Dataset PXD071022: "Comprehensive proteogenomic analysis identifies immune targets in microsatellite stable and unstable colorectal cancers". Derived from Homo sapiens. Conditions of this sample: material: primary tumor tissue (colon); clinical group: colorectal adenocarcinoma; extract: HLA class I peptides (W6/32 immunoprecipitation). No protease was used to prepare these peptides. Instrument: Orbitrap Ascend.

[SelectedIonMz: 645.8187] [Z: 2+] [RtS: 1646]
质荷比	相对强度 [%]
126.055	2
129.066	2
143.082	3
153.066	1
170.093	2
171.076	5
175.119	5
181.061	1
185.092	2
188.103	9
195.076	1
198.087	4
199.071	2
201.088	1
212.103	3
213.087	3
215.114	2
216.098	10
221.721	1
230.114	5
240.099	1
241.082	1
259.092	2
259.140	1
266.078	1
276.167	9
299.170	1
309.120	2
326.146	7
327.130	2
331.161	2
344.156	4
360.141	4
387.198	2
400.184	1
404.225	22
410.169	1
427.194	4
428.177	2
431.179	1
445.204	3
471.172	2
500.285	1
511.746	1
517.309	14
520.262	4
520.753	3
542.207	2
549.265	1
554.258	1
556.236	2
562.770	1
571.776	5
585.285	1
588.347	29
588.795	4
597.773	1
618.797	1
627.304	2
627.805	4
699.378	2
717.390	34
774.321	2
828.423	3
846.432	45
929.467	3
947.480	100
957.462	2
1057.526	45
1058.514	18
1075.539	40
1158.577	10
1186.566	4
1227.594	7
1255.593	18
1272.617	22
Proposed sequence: NTQTEEAIQTR - almost certain
Modifications: none; Chemical formula: C51H87N17O22; Monoisotopic mass: 1289.6212 Da; Precursor mass error: +1.3 ppm; Explained intensity: 79%; Backbone bonds with an ion: 10 of 10; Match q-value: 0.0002; Residues whose order the peaks leave open: none
Peaks accounted for: y1 = 175.12; y2 = 276.17; y3 = 404.23; y4 = 517.31; y5 = 588.35; y6 = 717.39; y7 = 846.43; y8 = 947.48; y9 = 1075.54; y10^2 = 588.80; b2 = 216.10; b3 = 344.16; b4 = 445.20; b7 = 774.32; y2-NH3 = 259.14; y3-NH3 = 387.20; y4-NH3 = 500.29; y6-H2O = 699.38; y7-H2O = 828.42; y8-H2O = 929.47; y9-H2O = 1057.53; y9-NH3 = 1058.51; y10-H2O = 1158.58; b2-H2O = 198.09; b2-NH3 = 199.07; b3-H2O = 326.15; b3-NH3 = 327.13; b4-H2O = 427.19; b4-NH3 = 428.18; b5-H2O = 556.24; a2 = 188.10; int(EA) = 201.09; int(TQ-H2O) = 212.10; int(TQ) = 230.11; int(EE-H2O) = 241.08; int(EE) = 259.09; int(TQT) = 331.16; int(TEE) = 360.14; int(TEEA) = 431.18